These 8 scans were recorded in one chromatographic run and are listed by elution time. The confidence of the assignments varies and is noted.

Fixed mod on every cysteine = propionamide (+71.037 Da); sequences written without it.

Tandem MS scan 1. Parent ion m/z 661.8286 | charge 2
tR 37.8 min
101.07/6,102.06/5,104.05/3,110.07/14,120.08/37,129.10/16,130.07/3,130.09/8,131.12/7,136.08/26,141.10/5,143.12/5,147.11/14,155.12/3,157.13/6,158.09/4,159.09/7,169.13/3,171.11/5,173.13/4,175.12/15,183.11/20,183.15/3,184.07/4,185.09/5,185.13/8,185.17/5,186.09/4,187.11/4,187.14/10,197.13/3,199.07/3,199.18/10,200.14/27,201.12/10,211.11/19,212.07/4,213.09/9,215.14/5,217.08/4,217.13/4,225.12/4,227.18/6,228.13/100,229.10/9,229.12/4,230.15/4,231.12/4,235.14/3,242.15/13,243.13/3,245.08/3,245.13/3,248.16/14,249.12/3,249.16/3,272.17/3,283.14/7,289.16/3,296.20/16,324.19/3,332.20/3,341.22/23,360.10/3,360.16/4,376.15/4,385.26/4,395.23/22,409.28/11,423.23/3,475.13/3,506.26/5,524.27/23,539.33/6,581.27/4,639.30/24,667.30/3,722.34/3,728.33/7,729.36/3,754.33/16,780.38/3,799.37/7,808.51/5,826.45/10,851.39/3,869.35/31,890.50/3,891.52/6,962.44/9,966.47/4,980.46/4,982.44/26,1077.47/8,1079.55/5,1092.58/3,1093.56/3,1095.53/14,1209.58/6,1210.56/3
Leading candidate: INLLDDN[Deamidated]EFTK
Match probability: 0.99
Modified residues: deamidation on N7 | Theoretical neutral mass: 1321.6402 Da | Error: +1.9 ppm | Neutral mass: 1321.643 Da
Identified fragments:
- 102.06: imm E
- 120.08: imm F
- 129.10: y1-H2O
- 130.09: y1-NH3
- 147.11: y1
- 199.18: internal LL-CO
- 200.14: a2
- 201.12: internal LD-CO
- 211.11: b2-NH3
- 217.08: internal N[Deamidated]E-CO
- 227.18: internal LL
- 228.13: b2
- 229.12: internal LD
- 230.15: y2-H2O
- 245.08: internal N[Deamidated]E
- 248.16: y2
- 249.12: internal FT
- 324.19: b3-NH3
- 341.22: b3
- 360.10: internal DN[Deamidated]E
- 395.23: y3
- 475.13: internal DDN[Deamidated]E
- 506.26: y4-H2O
- 524.27: y4
- 639.30: y5
- 754.33: y6
- 869.35: y7
- 982.44: y8
- 1095.53: y9
- 1209.58: y10

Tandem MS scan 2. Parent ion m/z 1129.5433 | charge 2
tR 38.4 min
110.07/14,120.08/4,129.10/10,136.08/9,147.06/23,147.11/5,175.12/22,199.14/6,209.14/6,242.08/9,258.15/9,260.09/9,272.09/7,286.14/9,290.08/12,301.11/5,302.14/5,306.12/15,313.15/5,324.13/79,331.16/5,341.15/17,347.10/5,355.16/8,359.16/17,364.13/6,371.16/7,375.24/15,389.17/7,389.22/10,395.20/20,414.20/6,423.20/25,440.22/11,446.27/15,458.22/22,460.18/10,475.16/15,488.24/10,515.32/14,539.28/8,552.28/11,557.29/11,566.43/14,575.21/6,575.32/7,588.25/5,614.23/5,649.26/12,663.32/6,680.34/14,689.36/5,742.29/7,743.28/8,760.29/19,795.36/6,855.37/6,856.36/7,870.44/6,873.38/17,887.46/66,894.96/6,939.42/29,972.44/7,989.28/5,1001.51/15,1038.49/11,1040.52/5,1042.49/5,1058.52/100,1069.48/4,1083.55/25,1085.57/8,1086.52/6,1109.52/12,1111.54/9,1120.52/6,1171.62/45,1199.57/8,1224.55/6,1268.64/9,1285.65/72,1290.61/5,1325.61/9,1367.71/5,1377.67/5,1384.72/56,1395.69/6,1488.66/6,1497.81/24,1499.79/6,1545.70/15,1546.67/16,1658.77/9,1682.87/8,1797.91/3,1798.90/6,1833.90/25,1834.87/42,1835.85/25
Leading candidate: DGLCDGQIVNIGNPTNEASIR picked at isotope +1
Match probability: 0.90
Modified residues: only the fixed ones | Theoretical neutral mass: 2256.0805 Da | Neutral mass: 2257.072 Da (M+1 peak)
Identified fragments:
- 175.12: y1
- 258.15: a3
- 286.14: b3
- 290.08: internal CD
- 301.11: internal DGQ
- 313.15: internal NPT
- 347.10: internal CDG
- 375.24: y3
- 414.20: internal DGQI
- 446.27: y4
- 460.18: b4
- 475.16: internal CDGQ
- 575.21: b5
- 575.32: y5
- 614.23: b6-H2O
- 689.36: y6
- 742.29: b7-H2O
- 743.28: b7-NH3
- 760.29: b7
- 855.37: b8-H2O
- 856.36: b8-NH3
- 870.44: y8-NH3
- 873.38: b8
- 887.46: y8
- 972.44: b9
- 1001.51: y9
- 1040.52: y10-H2O
- 1058.52: y10
- 1069.48: b10-NH3
- 1120.52: precursor-NH3^2
- 1171.62: y11
- 1199.57: b11
- 1268.64: y12-NH3
- 1285.65: y12
- 1367.71: y13-NH3
- 1384.72: y13
- 1497.81: y14
- 1682.87: y16
- 1797.91: y17

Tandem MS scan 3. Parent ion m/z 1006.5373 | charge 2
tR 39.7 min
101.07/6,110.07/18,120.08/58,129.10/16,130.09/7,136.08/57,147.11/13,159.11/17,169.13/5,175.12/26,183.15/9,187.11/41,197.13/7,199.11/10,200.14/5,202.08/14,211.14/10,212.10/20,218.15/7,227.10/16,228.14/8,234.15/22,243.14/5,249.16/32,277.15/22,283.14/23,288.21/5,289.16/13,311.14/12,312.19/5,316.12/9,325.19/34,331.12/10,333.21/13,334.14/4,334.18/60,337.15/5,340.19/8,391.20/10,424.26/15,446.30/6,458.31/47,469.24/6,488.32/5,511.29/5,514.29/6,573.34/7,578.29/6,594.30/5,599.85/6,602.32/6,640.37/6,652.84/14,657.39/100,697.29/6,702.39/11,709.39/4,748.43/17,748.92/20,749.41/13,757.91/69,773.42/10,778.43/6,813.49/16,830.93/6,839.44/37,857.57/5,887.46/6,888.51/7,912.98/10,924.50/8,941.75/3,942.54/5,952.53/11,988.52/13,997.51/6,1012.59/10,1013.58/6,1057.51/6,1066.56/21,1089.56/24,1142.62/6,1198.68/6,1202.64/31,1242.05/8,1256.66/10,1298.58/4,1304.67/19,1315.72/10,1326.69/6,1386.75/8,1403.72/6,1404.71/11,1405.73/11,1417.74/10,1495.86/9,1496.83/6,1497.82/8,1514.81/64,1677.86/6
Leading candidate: SVFYPLTHNLHEDGILR picked at isotope +1
Match probability: 0.90
Modified residues: none | Theoretical neutral mass: 2010.0323 Da | Neutral mass: 2011.060 Da (M+1 peak)
Identified fragments:
- 110.07: imm H
- 120.08: imm F
- 136.08: imm Y
- 159.11: a2
- 175.12: y1
- 183.15: internal PL-CO
- 187.11: b2
- 200.14: internal NL-CO
- 211.14: internal PL
- 228.14: internal NL
- 283.14: internal FY-CO
- 288.21: y2
- 311.14: internal FY
- 312.19: internal PLT
- 334.18: b3
- 458.31: y4
- 573.34: y5
- 594.30: b5
- 602.32: y10^2
- 652.84: y11^2
- 702.39: y6
- 709.39: y12^2
- 757.91: y13^2
- 830.93: y14-NH3^2
- 839.44: y7
- 912.98: y15^2
- 952.53: y8
- 997.51: precursor-NH3^2
- 1066.56: y9
- 1304.67: y11
- 1417.74: y12
- 1514.81: y13
- 1677.86: y14

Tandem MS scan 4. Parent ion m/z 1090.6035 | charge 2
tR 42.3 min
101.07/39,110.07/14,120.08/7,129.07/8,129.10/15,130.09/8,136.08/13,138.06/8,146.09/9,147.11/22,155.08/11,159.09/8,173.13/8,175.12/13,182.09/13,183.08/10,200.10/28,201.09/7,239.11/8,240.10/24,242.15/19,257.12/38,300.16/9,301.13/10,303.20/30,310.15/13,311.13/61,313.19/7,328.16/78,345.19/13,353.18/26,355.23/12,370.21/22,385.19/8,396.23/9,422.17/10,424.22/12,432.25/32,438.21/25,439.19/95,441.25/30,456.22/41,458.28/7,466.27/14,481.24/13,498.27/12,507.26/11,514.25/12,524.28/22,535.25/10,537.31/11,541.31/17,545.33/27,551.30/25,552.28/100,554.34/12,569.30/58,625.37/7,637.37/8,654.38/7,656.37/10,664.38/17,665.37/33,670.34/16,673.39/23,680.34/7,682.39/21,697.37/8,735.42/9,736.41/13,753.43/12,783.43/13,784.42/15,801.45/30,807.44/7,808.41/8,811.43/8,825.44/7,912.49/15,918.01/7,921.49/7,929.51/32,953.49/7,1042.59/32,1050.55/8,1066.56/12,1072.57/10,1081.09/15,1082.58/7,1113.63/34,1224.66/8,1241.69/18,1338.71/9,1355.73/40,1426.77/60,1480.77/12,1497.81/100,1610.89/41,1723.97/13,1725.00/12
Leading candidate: QAQQLIAANQALQQQLEGVK picked at isotope +1
Match probability: 0.99
Modified residues: none | Theoretical neutral mass: 2178.1757 Da | Neutral mass: 2179.192 Da (M+1 peak)
Identified fragments:
- 101.07: a1
- 129.10: y1-H2O
- 130.09: y1-NH3
- 147.11: y1
- 182.09: b2-H2O
- 183.08: b2-NH3
- 200.10: b2
- 242.15: internal QL
- 257.12: internal QQ
- 303.20: y3
- 310.15: b3-H2O
- 311.13: b3-NH3
- 313.19: internal QAL
- 328.16: b3
- 355.23: internal QLI
- 370.21: internal QQL
- 432.25: y4
- 438.21: b4-H2O
- 439.19: b4-NH3
- 441.25: internal AQQL
- 456.22: b4
- 498.27: internal LQQQ
- 541.31: a5
- 545.33: y5
- 551.30: b5-H2O
- 552.28: b5-NH3
- 569.30: b5
- 656.37: y6-NH3
- 664.38: b6-H2O
- 665.37: b6-NH3
- 673.39: y6
- 682.39: b6
- 735.42: b7-H2O
- 736.41: b7-NH3
- 753.43: b7
- 784.42: y7-NH3
- 801.45: y7
- 807.44: b8-NH3
- 912.49: y8-NH3
- 918.01: y17-NH3^2
- 929.51: y8
- 1042.59: y9
- 1066.56: b10
- 1081.09: precursor-H2O^2
- 1113.63: y10
- 1224.66: y11-NH3
- 1241.69: y11
- 1338.71: y12-NH3
- 1355.73: y12
- 1426.77: y13
- 1480.77: y14-NH3
- 1497.81: y14
- 1610.89: y15
- 1723.97: y16

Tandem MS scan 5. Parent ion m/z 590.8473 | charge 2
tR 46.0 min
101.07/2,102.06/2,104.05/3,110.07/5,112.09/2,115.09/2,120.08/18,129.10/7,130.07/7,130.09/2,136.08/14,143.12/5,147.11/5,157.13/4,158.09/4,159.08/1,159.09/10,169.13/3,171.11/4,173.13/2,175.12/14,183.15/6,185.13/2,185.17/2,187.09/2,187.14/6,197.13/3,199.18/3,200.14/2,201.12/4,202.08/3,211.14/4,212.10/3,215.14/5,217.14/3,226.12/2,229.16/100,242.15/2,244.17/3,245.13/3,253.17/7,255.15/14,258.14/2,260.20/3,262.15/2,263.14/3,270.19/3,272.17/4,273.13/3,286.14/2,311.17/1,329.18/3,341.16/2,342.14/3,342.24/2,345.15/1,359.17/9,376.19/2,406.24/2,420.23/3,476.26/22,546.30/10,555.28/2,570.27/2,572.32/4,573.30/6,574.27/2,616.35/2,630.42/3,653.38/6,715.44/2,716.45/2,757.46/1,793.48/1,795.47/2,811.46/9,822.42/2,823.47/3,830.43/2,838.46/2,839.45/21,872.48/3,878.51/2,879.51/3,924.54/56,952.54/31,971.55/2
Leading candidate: LRPQTGWLPL
Match probability: 0.45
Neutral mass: 1179.680 Da
Identified fragments:
- 101.07: imm Q
- 112.09: imm R-NH3
- 159.09: imm W
- 211.14: y2-H2O
- 229.16: y2
- 253.17: b2-NH3
- 270.19: b2
- 342.24: y3
- 345.15: internal TGW
- 420.23: b7^2
- 570.27: internal PQTGW
- 653.38: b6
- 811.46: a7
- 822.42: b7-NH3
- 839.45: b7
- 924.54: a8
- 952.54: b8

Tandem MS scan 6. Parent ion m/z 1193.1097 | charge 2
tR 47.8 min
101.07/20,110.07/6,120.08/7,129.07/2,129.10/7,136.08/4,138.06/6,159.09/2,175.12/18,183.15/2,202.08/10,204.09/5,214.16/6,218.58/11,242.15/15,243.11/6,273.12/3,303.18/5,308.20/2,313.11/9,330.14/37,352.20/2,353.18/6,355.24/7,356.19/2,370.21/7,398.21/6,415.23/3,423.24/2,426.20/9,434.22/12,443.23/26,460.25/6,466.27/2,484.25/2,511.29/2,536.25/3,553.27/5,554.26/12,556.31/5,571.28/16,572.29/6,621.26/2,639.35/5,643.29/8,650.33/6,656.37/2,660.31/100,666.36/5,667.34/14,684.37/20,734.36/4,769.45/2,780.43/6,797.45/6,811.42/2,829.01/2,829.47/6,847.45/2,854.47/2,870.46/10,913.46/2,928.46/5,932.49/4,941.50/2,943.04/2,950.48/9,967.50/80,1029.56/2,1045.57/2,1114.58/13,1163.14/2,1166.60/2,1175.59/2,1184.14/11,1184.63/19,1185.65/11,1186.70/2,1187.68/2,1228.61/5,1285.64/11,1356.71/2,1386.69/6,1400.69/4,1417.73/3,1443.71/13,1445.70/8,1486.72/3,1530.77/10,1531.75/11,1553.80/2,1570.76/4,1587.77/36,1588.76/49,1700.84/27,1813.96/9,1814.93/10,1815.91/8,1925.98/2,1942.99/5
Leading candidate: SNQLQILGSGTGNFPPIPEMQR picked at isotope +1
Match probability: 0.50
Other contenders: SNQLQILGSGTGNFPPLPEMQR picked at isotope +1 0.50
Neutral mass: 2384.205 Da (M+1 peak)
Identified fragments, assuming the first:
- 101.07: imm Q
- 120.08: imm F
- 175.12: y1
- 202.08: b2
- 214.16: internal QL-CO
- 242.15: internal QL
- 243.11: internal NQ
- 273.12: internal TGN
- 303.18: y2
- 308.20: internal PPI
- 313.11: b3-NH3
- 330.14: b3
- 355.24: internal LQI
- 356.19: internal NQL
- 370.21: internal QLQ
- 415.23: a4
- 426.20: b4-NH3
- 434.22: y3
- 443.23: b4
- 484.25: internal NQLQ
- 553.27: b5-H2O
- 554.26: b5-NH3
- 571.28: b5
- 643.29: y5-NH3
- 656.37: a6
- 660.31: y5
- 666.36: b6-H2O
- 667.34: b6-NH3
- 684.37: b6
- 780.43: b7-NH3
- 797.45: b7
- 854.47: b8
- 870.46: y7
- 941.50: b9
- 950.48: y8-NH3
- 967.50: y8
- 1114.58: y9
- 1228.61: y10
- 1285.64: y11
- 1386.69: y12
- 1400.69: b14-NH3
- 1443.71: y13
- 1587.77: y15
- 1588.76: y15+i
- 1700.84: y16

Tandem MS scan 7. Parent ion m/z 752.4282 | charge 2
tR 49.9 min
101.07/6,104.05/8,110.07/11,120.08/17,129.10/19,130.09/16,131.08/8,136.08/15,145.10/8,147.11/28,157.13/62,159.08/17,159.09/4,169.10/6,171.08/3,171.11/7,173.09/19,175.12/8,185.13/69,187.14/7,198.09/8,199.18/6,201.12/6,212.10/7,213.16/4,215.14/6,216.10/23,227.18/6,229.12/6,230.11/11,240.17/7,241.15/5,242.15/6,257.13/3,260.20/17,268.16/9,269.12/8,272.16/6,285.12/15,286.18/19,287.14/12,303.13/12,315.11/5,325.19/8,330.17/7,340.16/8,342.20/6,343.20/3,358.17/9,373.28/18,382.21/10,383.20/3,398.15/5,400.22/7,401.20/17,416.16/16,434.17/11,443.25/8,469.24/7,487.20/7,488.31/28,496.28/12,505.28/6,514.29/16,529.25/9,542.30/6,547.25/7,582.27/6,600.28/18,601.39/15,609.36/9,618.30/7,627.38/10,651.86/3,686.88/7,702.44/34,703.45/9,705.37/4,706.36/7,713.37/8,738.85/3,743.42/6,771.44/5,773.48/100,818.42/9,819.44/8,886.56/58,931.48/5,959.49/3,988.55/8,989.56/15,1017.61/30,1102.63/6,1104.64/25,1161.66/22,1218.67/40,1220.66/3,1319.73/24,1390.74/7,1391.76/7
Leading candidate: LATGGSMIATIDLLK
Match probability: 0.99
Modified residues: none | Theoretical neutral mass: 1502.8378 Da | Error: +2.7 ppm | Neutral mass: 1502.842 Da
Identified fragments:
- 104.05: imm M
- 129.10: y1-H2O
- 130.09: y1-NH3
- 131.08: internal TG-CO
- 145.10: internal AT-CO
- 147.11: y1
- 157.13: a2
- 159.08: internal TG
- 173.09: internal AT
- 185.13: b2
- 187.14: internal TI-CO
- 198.09: internal TGG-H2O
- 199.18: internal LL-CO
- 201.12: internal ID-CO
- 212.10: internal ATG-H2O
- 215.14: internal TI
- 216.10: internal TGG
- 227.18: internal LL
- 229.12: internal ID
- 230.11: internal ATG
- 260.20: y2
- 268.16: b3-H2O
- 286.18: b3
- 287.14: internal ATGG
- 303.13: internal TGGS
- 325.19: b4-H2O
- 330.17: internal TID
- 342.20: internal IDL
- 343.20: b4
- 373.28: y3
- 382.21: b5-H2O
- 400.22: b5
- 401.20: internal ATID
- 443.25: internal TIDL
- 469.24: b6-H2O
- 488.31: y4
- 600.28: b7-H2O
- 601.39: y5
- 618.30: b7
- 651.86: y13-NH3^2
- 686.88: y14-H2O^2
- 702.44: y6
- 713.37: b8-H2O
- 743.42: precursor-H2O^2
- 773.48: y7
- 886.56: y8
- 1017.61: y9
- 1104.64: y10
- 1161.66: y11
- 1218.67: y12
- 1319.73: y13

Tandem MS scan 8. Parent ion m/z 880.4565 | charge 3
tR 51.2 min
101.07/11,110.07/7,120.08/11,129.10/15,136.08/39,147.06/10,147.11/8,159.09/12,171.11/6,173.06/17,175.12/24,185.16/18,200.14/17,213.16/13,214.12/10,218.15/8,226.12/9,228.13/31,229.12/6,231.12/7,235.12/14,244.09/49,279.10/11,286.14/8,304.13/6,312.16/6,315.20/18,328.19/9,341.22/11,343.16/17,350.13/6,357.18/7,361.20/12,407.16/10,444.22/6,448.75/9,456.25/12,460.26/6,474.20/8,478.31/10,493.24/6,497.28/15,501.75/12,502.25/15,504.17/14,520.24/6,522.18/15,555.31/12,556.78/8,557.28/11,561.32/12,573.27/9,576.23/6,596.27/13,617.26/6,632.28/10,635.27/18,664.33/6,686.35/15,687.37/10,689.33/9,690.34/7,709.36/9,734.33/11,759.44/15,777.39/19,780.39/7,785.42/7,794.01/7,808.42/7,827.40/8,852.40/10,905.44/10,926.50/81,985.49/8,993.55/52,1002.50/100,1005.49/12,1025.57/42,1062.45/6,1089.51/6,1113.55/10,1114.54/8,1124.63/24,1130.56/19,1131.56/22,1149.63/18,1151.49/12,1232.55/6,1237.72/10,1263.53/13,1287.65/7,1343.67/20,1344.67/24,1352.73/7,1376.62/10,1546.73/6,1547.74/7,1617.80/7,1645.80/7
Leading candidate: ERPGVMFADMELIGVPHSIVIGDR picked at isotope +1
Match probability: 0.90
Modified residues: none | Theoretical neutral mass: 2637.3407 Da | Neutral mass: 2638.348 Da (M+1 peak)
Identified fragments:
- 110.07: imm H
- 120.08: imm F
- 175.12: y1
- 328.19: y6-NH3^2
- 448.75: y8^2
- 497.28: y9^2
- 632.28: b11^2
- 759.44: y7
- 993.55: y9
- 1149.63: y11
- 1263.53: b11
- 1376.62: b12
- 1546.73: b14
- 1547.74: b14+i
- 1645.80: b15

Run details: The peptides come from proteins digested with trypsin. Data were collected on Q Exactive.